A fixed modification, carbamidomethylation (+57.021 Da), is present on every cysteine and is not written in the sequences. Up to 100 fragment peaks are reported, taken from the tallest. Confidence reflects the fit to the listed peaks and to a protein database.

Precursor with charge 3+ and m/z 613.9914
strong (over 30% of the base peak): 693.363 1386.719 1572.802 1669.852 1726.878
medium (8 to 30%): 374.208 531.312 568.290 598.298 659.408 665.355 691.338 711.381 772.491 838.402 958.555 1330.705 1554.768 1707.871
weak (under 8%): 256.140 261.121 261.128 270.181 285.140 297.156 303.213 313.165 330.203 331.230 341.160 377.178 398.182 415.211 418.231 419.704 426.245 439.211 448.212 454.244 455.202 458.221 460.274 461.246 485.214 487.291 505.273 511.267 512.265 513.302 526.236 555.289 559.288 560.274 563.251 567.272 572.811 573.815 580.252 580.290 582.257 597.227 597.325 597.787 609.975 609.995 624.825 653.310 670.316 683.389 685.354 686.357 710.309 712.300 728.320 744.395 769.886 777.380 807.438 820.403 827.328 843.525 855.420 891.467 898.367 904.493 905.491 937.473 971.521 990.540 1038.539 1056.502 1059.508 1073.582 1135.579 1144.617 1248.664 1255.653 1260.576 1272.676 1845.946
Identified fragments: y(3) +LAK at 331.230, y(4) +E at 460.274, y(5) +A at 531.312, y(6) +K at 659.408, y(6)²⁺ at 330.203, y(7) +L at 772.491, y(8) +A at 843.525, y(9) +D at 958.555, y(10) +D at 1073.582, y(11) +A at 1144.617, y(11)²⁺ at 572.811, y(12) +Q at 1272.676, y(13)²⁺ +G at 665.355, y(14) +G at 1386.719, y(15) +W at 1572.802, y(16) +P at 1669.852, y(17) +G at 1726.878, b(4) at 454.244, b(5) +G at 511.267, b(6) +G at 568.290, y(5)-H2O at 513.302, y(12)-NH3 at 1255.653, y(14)-NH3²⁺ at 685.354, y(17)-NH3²⁺ at 855.420, internal GPW at 341.160, internal GPWG at 398.182, internal PWGGQ at 526.236
Interpretation: LGPWGGQADDALKAELAK
Confidence: 0.99
Modified residues: none; Formula: C82H130N22O26; Calculated mass: 1838.9527 Da; Precursor error: -0.2 ppm; Cleavages seen: 15 of 17; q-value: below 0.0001; Neutral mass: 1838.952 Da

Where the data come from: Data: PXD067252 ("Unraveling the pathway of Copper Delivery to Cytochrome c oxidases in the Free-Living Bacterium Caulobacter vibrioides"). Taxonomy: Caulobacter vibrioides NA1000. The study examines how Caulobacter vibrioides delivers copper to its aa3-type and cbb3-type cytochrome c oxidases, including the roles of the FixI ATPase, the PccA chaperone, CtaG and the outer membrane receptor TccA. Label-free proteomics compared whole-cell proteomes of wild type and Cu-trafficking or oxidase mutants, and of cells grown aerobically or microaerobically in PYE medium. The proteins underwent trypsin digestion. Instrument: timsTOF Pro.